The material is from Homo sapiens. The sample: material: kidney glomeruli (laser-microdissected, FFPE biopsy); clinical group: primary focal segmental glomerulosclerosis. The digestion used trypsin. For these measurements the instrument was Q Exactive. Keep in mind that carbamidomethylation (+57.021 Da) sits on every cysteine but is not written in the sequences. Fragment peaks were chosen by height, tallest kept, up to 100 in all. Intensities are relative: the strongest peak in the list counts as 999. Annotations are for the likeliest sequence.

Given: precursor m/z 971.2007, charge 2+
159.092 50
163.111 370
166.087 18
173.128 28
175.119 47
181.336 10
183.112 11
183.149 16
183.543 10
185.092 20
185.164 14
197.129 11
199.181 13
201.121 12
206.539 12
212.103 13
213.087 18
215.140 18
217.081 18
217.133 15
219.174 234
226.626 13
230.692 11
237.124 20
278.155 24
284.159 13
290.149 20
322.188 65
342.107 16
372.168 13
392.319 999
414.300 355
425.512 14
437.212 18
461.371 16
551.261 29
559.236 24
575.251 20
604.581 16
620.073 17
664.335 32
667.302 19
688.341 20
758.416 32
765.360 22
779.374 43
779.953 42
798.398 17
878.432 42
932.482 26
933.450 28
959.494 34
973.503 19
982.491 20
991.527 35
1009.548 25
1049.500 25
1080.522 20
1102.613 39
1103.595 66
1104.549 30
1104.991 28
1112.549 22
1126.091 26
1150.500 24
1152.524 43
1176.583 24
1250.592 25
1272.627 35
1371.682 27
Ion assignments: no ion series assigned
Interpretation: unassigned
Observed mass: 1940.387 Da